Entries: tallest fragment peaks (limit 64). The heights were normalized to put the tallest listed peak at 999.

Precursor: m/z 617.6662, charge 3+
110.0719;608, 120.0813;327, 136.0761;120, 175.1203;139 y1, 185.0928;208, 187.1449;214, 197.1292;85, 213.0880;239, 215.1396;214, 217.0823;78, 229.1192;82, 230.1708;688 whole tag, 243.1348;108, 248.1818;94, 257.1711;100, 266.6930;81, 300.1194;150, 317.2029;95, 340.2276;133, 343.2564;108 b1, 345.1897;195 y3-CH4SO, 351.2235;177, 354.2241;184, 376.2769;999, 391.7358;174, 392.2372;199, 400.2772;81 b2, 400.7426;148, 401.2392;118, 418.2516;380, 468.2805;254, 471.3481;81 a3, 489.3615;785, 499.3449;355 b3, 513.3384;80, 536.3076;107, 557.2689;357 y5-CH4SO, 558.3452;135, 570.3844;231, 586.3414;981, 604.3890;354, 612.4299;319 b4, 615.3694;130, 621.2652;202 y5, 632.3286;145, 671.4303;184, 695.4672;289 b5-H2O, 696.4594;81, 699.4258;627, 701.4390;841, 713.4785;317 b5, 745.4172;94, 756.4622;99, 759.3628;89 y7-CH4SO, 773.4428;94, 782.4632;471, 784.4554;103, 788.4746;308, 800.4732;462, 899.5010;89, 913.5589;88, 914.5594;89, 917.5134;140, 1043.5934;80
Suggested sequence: [TMT6plex]-LGVLTVTDTTPDSM[Oxidation]R
Certainty: fairly confident
Modified residues: a TMT 6/10/11-plex tag on the N-terminus and oxidation on M14
Calculated monoisotopic mass: 1849.9658 Da
Precursor error: +5.9 ppm
Explained intensity: 21%
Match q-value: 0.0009
Order not fixed by the main ion series: V6-T10, P11-M14

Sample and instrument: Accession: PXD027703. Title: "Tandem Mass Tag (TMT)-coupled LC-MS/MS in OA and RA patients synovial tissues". The sample was sourced from Homo sapiens. Sample conditions: run type: fraction series; material: synovial tissue; mixed groups: rheumatoid arthritis pools and osteoarthritis pools; extract: high pH reversed-phase peptide fraction. The sample was digested using trypsin. Which instrument and fragmentation? Q Exactive and HCD.